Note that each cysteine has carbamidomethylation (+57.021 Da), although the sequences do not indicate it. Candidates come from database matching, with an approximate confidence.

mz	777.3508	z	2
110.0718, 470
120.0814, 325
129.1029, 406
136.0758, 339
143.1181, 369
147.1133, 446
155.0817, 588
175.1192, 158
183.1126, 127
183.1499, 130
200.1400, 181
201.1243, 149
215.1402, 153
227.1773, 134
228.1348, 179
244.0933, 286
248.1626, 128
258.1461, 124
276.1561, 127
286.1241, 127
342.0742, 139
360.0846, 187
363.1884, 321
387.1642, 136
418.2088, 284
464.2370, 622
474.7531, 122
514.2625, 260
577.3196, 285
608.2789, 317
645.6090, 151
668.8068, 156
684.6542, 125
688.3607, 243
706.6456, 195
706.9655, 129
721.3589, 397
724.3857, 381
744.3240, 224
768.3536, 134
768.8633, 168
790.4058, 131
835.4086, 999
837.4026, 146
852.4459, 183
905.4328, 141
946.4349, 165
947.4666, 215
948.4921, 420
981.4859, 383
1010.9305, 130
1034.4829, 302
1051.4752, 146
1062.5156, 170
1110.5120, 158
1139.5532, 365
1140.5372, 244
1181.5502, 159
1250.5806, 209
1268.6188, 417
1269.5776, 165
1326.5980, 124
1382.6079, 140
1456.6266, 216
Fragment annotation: 147.1133: y1, 248.1626: y2, 514.2625: y4, 790.4058: y6, 905.4328: y7, 1034.4829: y8, 1181.5502: y9, 1456.6266: y12, 155.0817: b2, 286.1241: b3, 129.1029: y1-H2O, 1250.5806: y10-H2O, 1382.6079: y11-NH3, 768.3536: p-H2O++, 110.0718: immonium H, 120.0814: immonium F, 136.0758: immonium Y
Proposed sequence: PGMSFEDYIHETK
Estimated probability: 99%
PTMs: none
Molecular formula: C69H100N16O23S
Calculated monoisotopic mass: 1552.6868 Da
Error: +0.2 ppm
Bond coverage: 10 of 12
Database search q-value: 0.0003
Source protein: Mucin-5B (muc2.1, A0AC58IXE6)
Species: Danio rerio
Neutral mass: 1552.687 Da
Residues the ladder does not order: Y8-I9, H10-E11

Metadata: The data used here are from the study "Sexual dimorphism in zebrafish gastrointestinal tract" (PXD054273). The sample under study is from Danio rerio. The sample: material: gastrointestinal tract. The digesting enzyme was trypsin. Instrument: Q Exactive HF (fragmentation by HCD).